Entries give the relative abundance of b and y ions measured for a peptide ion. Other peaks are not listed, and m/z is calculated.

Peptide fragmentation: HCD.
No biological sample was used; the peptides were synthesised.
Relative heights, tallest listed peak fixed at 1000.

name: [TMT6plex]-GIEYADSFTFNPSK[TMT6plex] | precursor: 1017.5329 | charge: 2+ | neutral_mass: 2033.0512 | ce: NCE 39
560.361 : 1000 "y3"
529.318 : 590 "b3"
878.446 : 500 "b6"
376.276 : 360 "y1"
287.192 : 320 "b1"
400.276 : 290 "b2"
674.403 : 250 "y4"
692.382 : 240 "b4"
965.478 : 160 "b7"
763.419 : 140 "b5"
1156.620 : 110 "y8"
821.472 : 100 "y5"
1112.546 : 100 "b8"
1474.705 : 100 "b11"
922.520 : 90 "y6"
1213.594 : 90 "b9"
463.308 : 80 "y2"
1342.684 : 70 "y10"
1069.588 : 40 "y7"
1360.662 : 40 "b10"
1271.647 : 30 "y9"
1505.747 : 20 "y11"

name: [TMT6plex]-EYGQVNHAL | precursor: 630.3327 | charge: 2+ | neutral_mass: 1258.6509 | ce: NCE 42
707.356 : 1000 "b4"
920.468 : 560 "b6"
806.425 : 380 "b5"
579.298 : 310 "b3"
359.213 : 260 "b1"
522.276 : 190 "b2"
340.198 : 110 "y3"
529.267 : 50 "b7++"
132.102 : 30 "y1"
203.139 : 30 "y2"
454.241 : 20 "y4"

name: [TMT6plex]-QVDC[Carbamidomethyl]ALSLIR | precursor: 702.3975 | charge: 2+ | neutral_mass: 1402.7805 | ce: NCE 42
175.119 : 1000 "y1"
358.229 : 460 "b1"
572.324 : 300 "b3"
803.392 : 280 "b5"
832.471 : 280 "y7"
732.355 : 180 "b4"
457.297 : 120 "b2"
1003.508 : 90 "b7"
488.319 : 80 "y4"
288.203 : 70 "y2"
672.440 : 70 "y6"
916.476 : 70 "b6"
401.287 : 60 "y3"
601.403 : 60 "y5"
1046.566 : 60 "y9"
1229.676 : 60 "b9"
947.498 : 50 "y8"
301.205 : 10 "y5++"
1116.592 : 10 "b8"

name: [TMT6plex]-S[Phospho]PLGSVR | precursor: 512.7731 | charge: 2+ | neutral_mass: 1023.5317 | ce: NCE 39
175.119 : 1000 "y1"
628.378 : 990 "y6"
397.169 : 540 "b1"
418.241 : 240 "y4"
531.325 : 120 "y5"
274.187 : 90 "y2"
607.305 : 70 "b3"
664.327 : 70 "b4"
361.219 : 60 "y3"
314.692 : 20 "y6++"

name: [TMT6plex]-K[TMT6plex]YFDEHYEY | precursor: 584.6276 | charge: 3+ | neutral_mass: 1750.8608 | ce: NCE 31
571.318 : 1000 "b5++"
639.848 : 820 "b6++"
506.797 : 450 "b4++"
1141.629 : 90 "b5"
721.379 : 60 "b7++"
182.081 : 50 "y1"
1012.587 : 40 "b4"
785.901 : 30 "b8++"
449.284 : 20 "b3++"
311.124 : 10 "y2"
474.187 : 10 "y3"
740.289 : 10 "y5"

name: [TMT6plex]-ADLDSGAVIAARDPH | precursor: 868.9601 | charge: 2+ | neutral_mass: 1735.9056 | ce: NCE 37
742.899 : 1000 "b13++"
416.234 : 730 "b2"
644.345 : 640 "b4"
253.130 : 460 "y2"
1093.575 : 380 "y11"
156.077 : 350 "y1"
859.436 : 320 "b7"
958.504 : 310 "b8"
301.207 : 220 "b1"
685.385 : 220 "b12++"
1071.588 : 150 "b9"
1321.686 : 150 "y13"
529.318 : 100 "b3"
788.399 : 100 "b6"
666.332 : 90 "y6"
1142.625 : 90 "b10"
1208.602 : 90 "y12"
595.295 : 80 "y5"
1006.543 : 80 "y10"
1436.713 : 80 "y14"
731.377 : 50 "b5"
779.416 : 50 "y7"
949.521 : 50 "y9"
368.156 : 40 "y3"
524.258 : 40 "y4"
1213.663 : 40 "b11"